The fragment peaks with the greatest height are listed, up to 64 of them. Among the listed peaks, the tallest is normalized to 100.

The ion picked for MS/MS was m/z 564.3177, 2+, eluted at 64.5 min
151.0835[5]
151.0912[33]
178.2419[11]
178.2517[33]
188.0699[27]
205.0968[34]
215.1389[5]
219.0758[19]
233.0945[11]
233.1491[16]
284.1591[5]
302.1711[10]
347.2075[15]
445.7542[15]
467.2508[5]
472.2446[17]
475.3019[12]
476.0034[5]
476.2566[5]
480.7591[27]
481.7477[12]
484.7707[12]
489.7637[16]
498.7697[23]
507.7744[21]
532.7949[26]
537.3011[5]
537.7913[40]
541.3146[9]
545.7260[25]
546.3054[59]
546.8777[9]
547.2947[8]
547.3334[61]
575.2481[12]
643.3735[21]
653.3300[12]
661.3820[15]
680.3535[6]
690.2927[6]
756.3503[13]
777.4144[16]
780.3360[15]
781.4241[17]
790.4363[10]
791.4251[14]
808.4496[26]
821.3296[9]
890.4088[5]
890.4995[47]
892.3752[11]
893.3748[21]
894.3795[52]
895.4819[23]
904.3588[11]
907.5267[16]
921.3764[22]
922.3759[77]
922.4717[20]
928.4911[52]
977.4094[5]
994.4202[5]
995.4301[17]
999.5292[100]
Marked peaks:
999.5292 y8
928.4911 y7
808.4496 b6
895.4819 b7
498.7697 b8++
643.3735 b5-H2O
781.4241 y6
233.1491 y2
489.7637 b8-H2O++
661.3820 b5
347.2075 b3
791.4251 b6-NH3
475.3019 b4
653.3300 y5
302.1711 y3-H2O
790.4363 b6-H2O
215.1389 y2-H2O
467.2508 y4
Assignment: KAFKWFSTL (very strong)
Chemical formula: C57H82N12O12
Precursor mass error: +3.0 ppm
Intensity explained: 30%
Backbone bonds with an ion: 8 of 8
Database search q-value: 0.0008
Precursor neutral mass: 1126.621 Da

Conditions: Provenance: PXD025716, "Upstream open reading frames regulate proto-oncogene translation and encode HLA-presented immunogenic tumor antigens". Sample: Homo sapiens. Experimental condition: material: CD34-enriched hematopoietic progenitor cells from mobilized blood; clinical group: benign (no hematological malignancy); extract: HLA class I peptides (W6/32 immunoaffinity); method: nano-LC-MS/MS, Orbitrap Fusion Lumos, CID, positive. Enzyme: none (no digestion step). Fragment ions were generated by CID.